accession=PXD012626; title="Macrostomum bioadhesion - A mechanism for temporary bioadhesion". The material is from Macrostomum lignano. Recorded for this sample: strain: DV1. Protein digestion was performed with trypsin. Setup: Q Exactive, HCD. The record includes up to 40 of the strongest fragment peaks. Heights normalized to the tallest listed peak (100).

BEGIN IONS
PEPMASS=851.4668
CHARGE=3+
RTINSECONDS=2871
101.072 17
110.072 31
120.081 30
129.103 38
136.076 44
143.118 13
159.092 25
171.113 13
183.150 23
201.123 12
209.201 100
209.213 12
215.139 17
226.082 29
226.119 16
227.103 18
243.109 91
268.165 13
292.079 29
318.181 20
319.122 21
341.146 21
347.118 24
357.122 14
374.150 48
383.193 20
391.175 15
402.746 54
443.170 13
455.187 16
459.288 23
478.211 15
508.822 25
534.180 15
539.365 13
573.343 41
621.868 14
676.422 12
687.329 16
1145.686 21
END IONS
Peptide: RIGLVHQLVEPLGPGLDAPENNTL
Reliability: 0.90
Modified residues: none; Formula: C113H186N32O35; Monoisotopic mass: 2551.3758 Da; Precursor mass error: +1.1 ppm; Explained intensity: 34%; Measured neutral mass: 2551.379 Da; Order not shown by the fragments: R1-V5, L12-A18, P19-L24
Fragment ions:
mz,ion
101.072,immonium Q
110.072,immonium H
215.139,y2-18
268.165,int(PLG)
341.146,int(PEN)
383.193,int(PGLD)
402.746,b7^2
455.187,int(PENN)
459.288,b8^2
508.822,b9^2
539.365,b5
573.343,b10^2
621.868,b11^2
676.422,b6
687.329,y6
1145.686,b10